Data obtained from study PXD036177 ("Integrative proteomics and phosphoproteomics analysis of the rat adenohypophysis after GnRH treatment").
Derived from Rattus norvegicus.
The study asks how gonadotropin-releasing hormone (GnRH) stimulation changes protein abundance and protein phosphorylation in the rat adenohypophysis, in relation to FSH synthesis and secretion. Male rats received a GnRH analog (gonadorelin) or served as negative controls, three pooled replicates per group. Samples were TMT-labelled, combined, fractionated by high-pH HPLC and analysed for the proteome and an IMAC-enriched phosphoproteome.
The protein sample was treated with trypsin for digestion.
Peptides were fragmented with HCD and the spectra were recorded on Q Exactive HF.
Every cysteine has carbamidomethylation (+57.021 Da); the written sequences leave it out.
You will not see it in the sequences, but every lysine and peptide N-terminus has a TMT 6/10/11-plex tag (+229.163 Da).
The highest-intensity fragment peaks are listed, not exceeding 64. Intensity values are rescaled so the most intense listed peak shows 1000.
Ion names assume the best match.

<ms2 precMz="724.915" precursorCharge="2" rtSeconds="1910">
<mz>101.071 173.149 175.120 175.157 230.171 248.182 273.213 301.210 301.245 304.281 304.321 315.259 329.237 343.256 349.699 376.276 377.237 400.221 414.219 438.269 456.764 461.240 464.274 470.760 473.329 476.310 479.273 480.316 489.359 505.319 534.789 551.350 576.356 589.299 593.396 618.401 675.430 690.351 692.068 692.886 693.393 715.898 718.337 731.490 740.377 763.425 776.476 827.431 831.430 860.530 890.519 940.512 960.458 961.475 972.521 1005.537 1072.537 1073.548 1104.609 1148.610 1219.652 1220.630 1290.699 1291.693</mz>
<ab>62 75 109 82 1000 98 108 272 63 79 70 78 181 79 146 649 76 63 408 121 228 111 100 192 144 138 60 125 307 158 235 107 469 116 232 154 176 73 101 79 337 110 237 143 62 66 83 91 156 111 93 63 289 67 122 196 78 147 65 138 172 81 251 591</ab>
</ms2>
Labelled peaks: Q immonium at 101.071, cleaved tag at 230.171, a1 at 273.213, b1 at 301.210, y1 at 376.276, b2 at 461.240, y2 at 489.359, b3 at 589.299, y3 at 618.401, parent-H2O++ at 715.898, b4 at 718.337, y4 at 731.490, b5 at 831.430, y5 at 860.530, b6 at 960.458, b7 at 1073.548, y7 at 1148.610
Leading candidate: ACQELELK
Estimated probability: 0.99
Other possibilities: none found
PTMs: only the fixed ones | Elemental formula: C57[13C]8H111N13[15N]2O19S | Matched intensity: 38% | Bonds covered: 7 of 7 | Protein: Succinate--CoA ligase [GDP-forming] subunit beta, mitochondrial (Suclg2, A0A8I6AHY6) | Protein positions: 389-396 | Protein's organism: Rattus norvegicus | Residues whose order the peaks leave open: none